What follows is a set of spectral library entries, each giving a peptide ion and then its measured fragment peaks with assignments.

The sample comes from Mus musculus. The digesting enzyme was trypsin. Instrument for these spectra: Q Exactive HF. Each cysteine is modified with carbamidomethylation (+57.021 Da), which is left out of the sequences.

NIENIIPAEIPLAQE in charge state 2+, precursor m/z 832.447
110.072 11
120.081 13
141.103 10 internal-PA-CO
143.118 9
169.097 23 internal-PA
183.077 12
183.150 42 internal-IP-CO
200.104 43 internal-AQ
200.139 61 a2
211.144 46 internal-IP
215.140 9
228.135 67 b2
241.082 11
244.094 20 internal-EN
258.109 42 y2-H2O
259.091 32 y2-NH3
276.118 19 y2
282.181 39 internal-IPA
296.197 14
298.140 73 internal-PAE
311.172 10
330.131 11 y3-NH3
339.167 16 b3-H2O
341.219 9 internal-NII
347.156 18 y3
357.177 53 b3
367.162 10
383.230 20
393.213 9
410.241 31 internal-PLAQ
411.226 41 internal-IPAE
454.195 10 b4-NH3
470.264 10 internal-IENI
471.218 52 b4
539.281 28 y5-H2O
540.277 12
557.293 100 y5
567.279 35 b5-NH3
584.304 71 b5
1045.573 11
Certainty: very strong